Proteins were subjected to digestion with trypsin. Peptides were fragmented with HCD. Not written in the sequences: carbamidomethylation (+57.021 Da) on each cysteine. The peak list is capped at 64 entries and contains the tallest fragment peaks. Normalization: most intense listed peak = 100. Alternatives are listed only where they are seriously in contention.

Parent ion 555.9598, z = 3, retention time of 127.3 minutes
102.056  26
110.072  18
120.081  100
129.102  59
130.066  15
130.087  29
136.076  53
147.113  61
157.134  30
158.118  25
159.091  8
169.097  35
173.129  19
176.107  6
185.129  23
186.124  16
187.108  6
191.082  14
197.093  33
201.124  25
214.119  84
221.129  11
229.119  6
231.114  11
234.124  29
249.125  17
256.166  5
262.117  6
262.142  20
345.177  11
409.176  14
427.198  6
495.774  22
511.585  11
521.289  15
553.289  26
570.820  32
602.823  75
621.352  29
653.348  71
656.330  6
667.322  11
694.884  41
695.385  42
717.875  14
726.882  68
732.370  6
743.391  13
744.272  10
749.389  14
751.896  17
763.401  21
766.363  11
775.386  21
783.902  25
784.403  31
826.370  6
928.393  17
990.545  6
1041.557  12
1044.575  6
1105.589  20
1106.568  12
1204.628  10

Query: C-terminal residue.
K, that is, lysine.

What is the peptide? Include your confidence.
VNFTVDQIRAIM[Oxidation]DK, probability 99%

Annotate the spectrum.
* 120.081 = immonium F
* 214.119 = b2
* 602.823 = y10 2+
* 653.348 = y11 2+
* 726.882 = y12 2+
* 147.113 = y1
* 129.102 = y1-H2O
* 695.385 = y12-CH4SO 2+ 13C
* 694.884 = y12-CH4SO 2+
* 197.093 = b2-NH3
* 570.820 = y10-CH4SO 2+
* 784.403 = y13 2+ 13C
* 157.134 = internal AI-CO
* 130.087 = y1-NH3
* 234.124 = internal NF-CO
* 553.289 = y9 2+
* 783.902 = y13 2+
* 201.124 = internal TV
* 185.129 = internal AI
* 495.774 = y8 2+
* 775.386 = y13-NH3 2+
* 262.142 = y2
* 173.129 = internal TV-CO
* 249.125 = internal FT
* 186.124 = a2
* 521.289 = y9-CH4SO 2+
* 409.176 = y3
* 749.389 = y6
* 717.875 = y12-H2O 2+
* 345.177 = y3-CH4SO
* 231.114 = internal FT-H2O
* 221.129 = internal FT-CO
* 1204.628 = y10
* 732.370 = y6-NH3
* 262.117 = internal NF
* 990.545 = y8